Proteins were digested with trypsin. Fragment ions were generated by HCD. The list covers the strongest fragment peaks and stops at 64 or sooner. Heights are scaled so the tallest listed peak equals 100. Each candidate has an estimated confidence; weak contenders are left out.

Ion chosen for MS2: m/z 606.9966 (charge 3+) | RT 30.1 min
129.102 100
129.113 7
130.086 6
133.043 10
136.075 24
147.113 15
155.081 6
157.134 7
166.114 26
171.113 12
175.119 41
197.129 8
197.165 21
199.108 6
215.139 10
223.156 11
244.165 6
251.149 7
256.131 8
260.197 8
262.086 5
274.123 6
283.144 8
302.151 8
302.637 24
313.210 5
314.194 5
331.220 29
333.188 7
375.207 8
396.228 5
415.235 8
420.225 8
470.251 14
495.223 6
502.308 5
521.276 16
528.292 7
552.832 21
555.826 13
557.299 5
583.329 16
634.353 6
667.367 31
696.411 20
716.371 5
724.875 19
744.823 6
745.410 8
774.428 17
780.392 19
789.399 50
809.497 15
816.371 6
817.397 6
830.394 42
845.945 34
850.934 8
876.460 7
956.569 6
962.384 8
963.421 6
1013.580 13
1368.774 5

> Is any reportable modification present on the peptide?
Nope.

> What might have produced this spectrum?
KIEDNDTLVFVVDRR (confidence 99%)

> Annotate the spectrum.
y13(2+): 789.399
y1: 175.119
y14(2+): 845.945
y11(2+): 667.367
y2: 331.220
y2(2+): 166.114
y9(2+): 552.832
y12(2+): 724.875
y13-H2O(2+): 780.392
y6-NH3: 774.428
y4-NH3: 528.292
immonium R: 129.113
b7: 816.371
y8(2+): 502.308
y2-H2O: 313.210
y12-NH3(2+): 716.371
y6(2+): 396.228
y2-NH3: 314.194

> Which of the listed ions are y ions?
y1, y2, y6, y8, y9, y11, y12, y13 and y14.

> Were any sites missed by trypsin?
2: after K1 and R14.